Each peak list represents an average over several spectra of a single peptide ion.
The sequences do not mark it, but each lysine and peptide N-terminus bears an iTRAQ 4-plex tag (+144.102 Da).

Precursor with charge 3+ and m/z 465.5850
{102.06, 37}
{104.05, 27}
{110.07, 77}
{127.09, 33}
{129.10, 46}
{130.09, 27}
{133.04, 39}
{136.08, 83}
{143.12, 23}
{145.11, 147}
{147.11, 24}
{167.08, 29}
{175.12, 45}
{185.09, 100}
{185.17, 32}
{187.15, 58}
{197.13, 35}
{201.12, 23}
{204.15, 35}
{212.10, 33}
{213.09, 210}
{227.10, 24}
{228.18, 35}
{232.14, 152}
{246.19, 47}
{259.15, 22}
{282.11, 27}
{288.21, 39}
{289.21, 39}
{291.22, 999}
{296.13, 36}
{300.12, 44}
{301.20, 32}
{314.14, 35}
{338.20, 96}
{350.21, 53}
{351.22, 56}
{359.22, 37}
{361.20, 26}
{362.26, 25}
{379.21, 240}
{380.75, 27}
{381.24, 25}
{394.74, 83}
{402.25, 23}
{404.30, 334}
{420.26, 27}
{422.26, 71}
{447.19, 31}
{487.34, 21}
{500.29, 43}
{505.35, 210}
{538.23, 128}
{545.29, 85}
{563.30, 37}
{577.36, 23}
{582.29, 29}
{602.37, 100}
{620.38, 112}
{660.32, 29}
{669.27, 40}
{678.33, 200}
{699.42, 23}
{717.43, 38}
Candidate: SFPSDPDTLK
Conf.: 99%
Elemental formula: C57[13C]6H99N13[15N]2O20
Explained intensity: 69%
Bond coverage: 8 of 9
Residues whose order the peaks leave open: P3-S4
Matched peaks: tag ion 145.11, internal PS-H2O 167.08, internal PS 185.09, a1 204.15, internal DP 213.09, b1 232.14, internal PSD-H2O 282.11, y1 291.22, internal PDT-H2O 296.13, internal PSD 300.12, internal PDT 314.14, y5-H2O 2+ 350.21, a2 351.22, y5 2+ 359.22, b2-H2O 361.20, b2 379.21, y2 404.30, internal FPSD 447.19, y3-H2O 487.34, y3 505.35, b4-H2O 545.29, b4 563.30, y4-H2O 602.37, y4 620.38, b5-H2O 660.32, b5 678.33, y5-H2O 699.42, y5 717.43

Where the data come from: The sample originates from Plasmodium falciparum. Fragmentation technique: HCD.